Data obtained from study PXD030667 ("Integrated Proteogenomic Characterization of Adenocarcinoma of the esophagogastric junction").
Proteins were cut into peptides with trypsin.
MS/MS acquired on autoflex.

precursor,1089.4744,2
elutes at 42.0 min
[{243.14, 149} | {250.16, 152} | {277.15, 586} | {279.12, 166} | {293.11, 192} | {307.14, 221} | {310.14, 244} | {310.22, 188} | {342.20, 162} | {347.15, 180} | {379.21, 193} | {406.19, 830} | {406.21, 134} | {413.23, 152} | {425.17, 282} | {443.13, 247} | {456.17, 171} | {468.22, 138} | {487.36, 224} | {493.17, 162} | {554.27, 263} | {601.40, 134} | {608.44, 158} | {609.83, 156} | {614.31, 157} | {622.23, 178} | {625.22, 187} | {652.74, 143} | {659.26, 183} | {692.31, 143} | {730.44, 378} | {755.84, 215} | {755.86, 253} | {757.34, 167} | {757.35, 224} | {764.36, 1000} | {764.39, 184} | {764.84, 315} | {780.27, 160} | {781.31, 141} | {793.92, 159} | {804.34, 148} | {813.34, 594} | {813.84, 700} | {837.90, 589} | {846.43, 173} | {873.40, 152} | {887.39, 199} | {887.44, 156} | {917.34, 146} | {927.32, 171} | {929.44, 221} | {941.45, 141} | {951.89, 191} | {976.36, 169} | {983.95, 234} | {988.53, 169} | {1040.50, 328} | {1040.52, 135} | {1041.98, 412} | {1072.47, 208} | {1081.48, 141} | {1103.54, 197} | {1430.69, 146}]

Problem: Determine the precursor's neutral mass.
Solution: It comes to 2176.934 Da, via (m/z − 1.00728) × 2.

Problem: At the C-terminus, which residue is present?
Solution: Lysine [K].

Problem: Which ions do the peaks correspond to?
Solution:
mz,ion
487.36,y4+
601.40,y5+ +N
730.44,y6+ +E
988.53,y8+ +EE
1103.54,y9+ +D
813.34,y13++
277.15,b2+ +IY
406.19,b3+ +E
764.36,y13-H3PO4++
804.34,y13-H2O++
837.90,y14-H3PO4++
983.95,y16-H3PO4++
1040.50,precursor-H3PO4++
813.84,y13++ iso1

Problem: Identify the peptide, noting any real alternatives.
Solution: IYEFPET[Phospho]DDEEENKLVK (0.99)

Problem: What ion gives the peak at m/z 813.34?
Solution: mz=813.34; ion=y13++; description=the last 13 residues (PETDDEEENKLVK), charge 2+

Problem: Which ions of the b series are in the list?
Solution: b2 and b3.

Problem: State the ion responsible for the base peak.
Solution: Assignment for m/z 764.36: y13-H3PO4++, i.e. the last 13 residues (PETDDEEENKLVK), charge 2+ after loss of phosphoric acid.